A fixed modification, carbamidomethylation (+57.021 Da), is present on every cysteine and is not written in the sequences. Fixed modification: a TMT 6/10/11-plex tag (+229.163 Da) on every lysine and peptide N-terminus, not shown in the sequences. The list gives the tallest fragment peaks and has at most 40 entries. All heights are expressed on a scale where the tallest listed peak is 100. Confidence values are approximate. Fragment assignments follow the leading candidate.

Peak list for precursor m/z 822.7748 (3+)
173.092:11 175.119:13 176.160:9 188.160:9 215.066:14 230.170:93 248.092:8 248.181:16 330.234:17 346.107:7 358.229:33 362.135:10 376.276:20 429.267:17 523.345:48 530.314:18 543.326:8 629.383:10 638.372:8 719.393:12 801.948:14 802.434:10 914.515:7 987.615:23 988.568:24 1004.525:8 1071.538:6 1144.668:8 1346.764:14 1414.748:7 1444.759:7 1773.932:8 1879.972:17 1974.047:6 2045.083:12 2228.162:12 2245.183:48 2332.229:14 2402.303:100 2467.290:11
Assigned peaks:
- 376.276: y1 +K
- 523.345: y2 +F
- 638.372: y3 +D
- 358.229: b1 +Q
- 429.267: b2 +A
- 530.314: b3 +T
- 629.383: b4 +V
- 914.515: b7 +GDI
- 1414.748: b11
- 988.568: y7-CH4SO
- 1144.668: y8-CH4SO
- 1773.932: y14-CH4SO
- 1974.047: y16-CH4SO
- 2045.083: y17-CH4SO
- 1879.972: b16-CH4SO
- 330.234: a1
- 230.170: intact tag
Candidate peptides:
* QATVGDINTERPGM[Oxidation]LDFK, tentative, 60%
* QATVGDINTERP[Oxidation]GMLDFK, doubtful, 35%
Precursor neutral mass: 2465.303 Da

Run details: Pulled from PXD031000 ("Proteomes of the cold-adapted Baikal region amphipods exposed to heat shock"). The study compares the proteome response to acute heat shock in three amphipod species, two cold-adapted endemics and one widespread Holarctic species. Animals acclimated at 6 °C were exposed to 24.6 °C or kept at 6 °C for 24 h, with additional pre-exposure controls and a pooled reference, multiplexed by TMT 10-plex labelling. Sample conditions: organism: Gammarus lacustris; material: whole body; mixed conditions: heat shock (24.6 °C, 24 h), control 6 °C before and after exposition, pooled reference. Cleavage enzyme: trypsin. Data were collected on Q Exactive. Charge deconvolution was applied to those fragments whose charge was readable.